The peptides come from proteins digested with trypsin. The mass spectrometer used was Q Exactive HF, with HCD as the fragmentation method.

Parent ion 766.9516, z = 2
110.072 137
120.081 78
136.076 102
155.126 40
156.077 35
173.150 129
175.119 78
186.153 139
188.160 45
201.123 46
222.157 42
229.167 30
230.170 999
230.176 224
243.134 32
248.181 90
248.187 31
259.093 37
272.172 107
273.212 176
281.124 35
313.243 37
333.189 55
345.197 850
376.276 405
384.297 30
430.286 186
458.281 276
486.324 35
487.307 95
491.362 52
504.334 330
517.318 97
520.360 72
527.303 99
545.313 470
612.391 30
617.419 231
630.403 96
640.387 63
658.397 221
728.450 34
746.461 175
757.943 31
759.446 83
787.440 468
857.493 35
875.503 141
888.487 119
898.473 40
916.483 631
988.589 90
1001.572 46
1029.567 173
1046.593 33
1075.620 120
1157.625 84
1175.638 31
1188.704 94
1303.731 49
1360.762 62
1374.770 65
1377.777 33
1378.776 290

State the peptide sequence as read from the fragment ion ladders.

Precursor record: m/z 766.9516 | charge 2+ | neutral mass 1531.889 Da.

y ladder as read from the C-terminus, with water plus a proton (19.018) as the base:
y1 376.276: +357.258 = K(+229.16)
y2 504.334: +128.058 = Q
y3 617.419: +113.085 = L/I
y4 746.461: +129.042 = E
y5 875.503: +129.042 = E
y6 988.589: +113.086 = L/I
y7 1075.620: +87.031 = S
y8 1188.704: +113.084 = L/I
Going from the last y ion to the whole peptide (MH+): 344.19 = D with the terminal +229.16

b ladder (N-terminus first), start = proton (1.007):
b1 345.197: +344.190 = D with the terminal +229.16
b2 458.281: +113.084 = L/I
b3 545.313: +87.032 = S
b4 658.397: +113.084 = L/I
b5 787.440: +129.043 = E
b6 916.483: +129.043 = E
b7 1029.567: +113.084 = L/I
b8 1157.625: +128.058 = Q
MH+ less water exceeds the last b ion by 357.26, corresponding to K(+229.16)

This spectrum was matched to (tmt)-DLSLEEIQK(tmt), which has a computed mass of 1531.886 Da. Caveat: nothing in these steps tells L from I.

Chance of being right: 99%
Peak labels:
201.123	int LS
230.170	cleaved tag
243.134	int LE
259.093	int EE
345.197	b1
376.276	y1
430.286	a2
458.281	b2
486.324	y2-H2O
487.307	y2-NH3
504.334	y2
517.318	a3
527.303	b3-H2O
545.313	b3
617.419	y3
630.403	a4
640.387	b4-H2O
658.397	b4
728.450	y4-H2O
746.461	y4
757.943	precursor-H2O 2+
759.446	a5
787.440	b5
857.493	y5-H2O
875.503	y5
888.487	a6
898.473	b6-H2O
916.483	b6
988.589	y6
1001.572	a7
1029.567	b7
1075.620	y7
1157.625	b8
1188.704	y8